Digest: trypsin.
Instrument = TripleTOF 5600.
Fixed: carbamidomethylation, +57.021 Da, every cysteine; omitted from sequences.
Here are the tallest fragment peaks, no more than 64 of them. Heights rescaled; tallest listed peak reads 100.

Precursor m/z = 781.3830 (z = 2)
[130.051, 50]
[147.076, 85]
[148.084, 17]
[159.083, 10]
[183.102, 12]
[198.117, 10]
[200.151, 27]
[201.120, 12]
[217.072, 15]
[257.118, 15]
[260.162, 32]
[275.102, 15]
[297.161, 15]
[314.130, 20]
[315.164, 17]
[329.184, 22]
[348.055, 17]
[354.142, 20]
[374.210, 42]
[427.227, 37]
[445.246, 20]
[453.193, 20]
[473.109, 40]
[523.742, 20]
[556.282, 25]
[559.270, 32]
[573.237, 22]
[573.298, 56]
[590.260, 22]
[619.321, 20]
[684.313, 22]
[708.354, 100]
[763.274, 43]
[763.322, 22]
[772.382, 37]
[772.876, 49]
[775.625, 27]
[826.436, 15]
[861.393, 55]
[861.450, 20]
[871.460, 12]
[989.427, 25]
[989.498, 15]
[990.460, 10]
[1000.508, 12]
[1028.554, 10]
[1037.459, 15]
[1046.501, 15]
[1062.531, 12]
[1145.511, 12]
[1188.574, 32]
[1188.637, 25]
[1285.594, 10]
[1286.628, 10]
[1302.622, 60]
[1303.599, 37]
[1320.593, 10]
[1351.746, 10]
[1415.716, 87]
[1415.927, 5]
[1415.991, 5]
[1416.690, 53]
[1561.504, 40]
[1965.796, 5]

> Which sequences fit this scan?
AGISNM[Oxidation]TGLQGAANIQ
Posterior probability: 99%
Competing matches: -

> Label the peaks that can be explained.
147.08 (y1 +Q); 260.16 (y2 +I); 374.21 (y3 +N); 445.25 (y4 +A); 573.30 (y6 +GA); 871.46 (y9 +GLQ); 329.18 (b4); 590.26 (b6 +NM[Oxidation]); 1046.50 (b11); 1188.57 (b13 +AA); 1302.62 (b14 +N); 1415.72 (b15 +I); 130.05 (y1-NH3); 556.28 (y6-NH3); 1303.60 (y13-NH3); 1416.69 (y14-NH3); 573.24 (b6-NH3); 1285.59 (b14-NH3); 772.38 (prec-H2O²⁺); 772.88 (prec-NH3²⁺)